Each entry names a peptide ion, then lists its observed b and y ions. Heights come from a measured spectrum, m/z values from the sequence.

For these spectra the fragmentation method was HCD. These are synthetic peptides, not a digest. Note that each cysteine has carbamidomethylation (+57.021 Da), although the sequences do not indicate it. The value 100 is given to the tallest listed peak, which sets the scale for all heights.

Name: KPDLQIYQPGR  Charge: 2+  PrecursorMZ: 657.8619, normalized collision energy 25
	175.1190=11 [y1]
	226.1550=60 [b2]
	329.1932=55 [y3]
	341.1819=35 [b3]
	457.2518=27 [y4]
	582.3246=19 [b5]
	593.8144=100 [y10++]
	620.3151=71 [y5]
	695.4086=30 [b6]
	733.3992=58 [y6]
	858.4720=16 [b7]
	861.4577=59 [y7]
	974.5418=61 [y8]
	986.5306=32 [b8]
	1089.5687=75 [y9]
	1186.6215=91 [y10]

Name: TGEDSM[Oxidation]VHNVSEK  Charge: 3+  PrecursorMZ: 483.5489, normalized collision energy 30
	147.1128=31 [y1]
	159.0764=54 [b2]
	288.1190=9 [b3]
	357.1825=5 [y6++]
	363.1874=18 [y3]
	406.7167=8 [y7++]
	462.2558=4 [y4]
	523.7504=43 [y9++]
	576.2988=21 [y5]
	581.2639=54 [y10++]
	645.7852=39 [y11++]
	674.2959=100 [y12++]
	713.3577=28 [y6]
	812.4261=11 [y7]

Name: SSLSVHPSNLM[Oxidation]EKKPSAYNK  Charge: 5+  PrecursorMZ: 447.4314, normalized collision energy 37
	131.0815=15 [y2++]
	147.1128=70 [y1]
	175.0713=44 [b2]
	261.1557=59 [y2]
	306.1610=72 [b6++]
	340.1741=16 [y6++]
	424.2191=21 [y3]
	468.2691=9 [y8++]
	495.2562=29 [y4]
	582.2882=21 [y5]
	606.3081=12 [y10++]
	679.3409=100 [y6]
	763.3876=16 [y13++]
	807.4359=25 [y7]
	811.9140=20 [y14++]

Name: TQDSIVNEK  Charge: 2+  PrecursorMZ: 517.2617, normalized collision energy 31
	147.1128=23 [y1]
	230.1135=46 [b2]
	276.1554=4 [y2]
	345.1405=8 [b3]
	390.1983=23 [y3]
	466.7378=6 [y8++]
	489.2667=24 [y4]
	602.3508=10 [y5]
	689.3828=21 [y6]
	804.4098=100 [y7]
	887.4105=4 [b8]

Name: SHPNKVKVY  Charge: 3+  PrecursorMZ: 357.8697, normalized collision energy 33
	182.0812=30 [y1]
	225.0982=100 [b2]
	281.1496=8 [y2]
	322.1510=2 [b3]
	375.7291=3 [y6++]
	409.2445=20 [y3]
	424.2554=10 [y7++]
	436.1939=3 [b4]
	508.3130=8 [y4]
	636.4079=5 [y5]
	750.4509=6 [y6]

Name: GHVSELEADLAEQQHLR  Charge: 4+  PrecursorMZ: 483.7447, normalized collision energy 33
	175.1190=38 [y1]
	195.0876=51 [b2]
	213.1346=2 [y3++]
	255.6190=1 [b5++]
	288.2030=34 [y2]
	294.1561=48 [b3]
	312.1610=6 [b6++]
	332.1858=13 [y8+++]
	341.1932=8 [y5++]
	376.6823=5 [b7++]
	381.1881=16 [b4]
	405.7145=22 [y6++]
	412.2009=3 [b8++]
	425.2619=39 [y3]
	437.2213=2 [y11+++]
	441.2330=100 [y7++]
	469.7143=1 [b9++]
	497.7751=50 [y8++]
	510.2307=79 [b5]
	526.2563=1 [b10++]
	553.3205=38 [y4]
	555.2885=39 [y9++]
	590.8071=38 [y10++]
	623.3148=66 [b6]
	655.3284=6 [y11++]
	681.3791=50 [y5]
	752.3574=28 [b7]
	754.3548=3 [b14++]
	776.3917=2 [y13++]
	810.4217=48 [y6]
	823.3945=3 [b8]
	881.4588=47 [y7]
	938.4214=7 [b9]
	994.5428=5 [y8]
	1109.5698=3 [y9]

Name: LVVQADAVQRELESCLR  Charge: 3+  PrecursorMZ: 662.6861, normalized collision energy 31
	175.1190=11 [y1]
	213.1598=46 [b2]
	312.2282=6 [b3]
	448.2337=1 [y3]
	531.7717=3 [y8++]
	535.2657=5 [y4]
	595.8010=6 [y9++]
	645.3351=7 [y10++]
	680.8537=22 [y11++]
	726.3963=2 [b13++]
	738.3672=25 [y12++]
	773.8857=74 [y13++]
	837.9150=66 [y14++]
	887.4492=100 [y15++]
	936.9835=10 [y16++]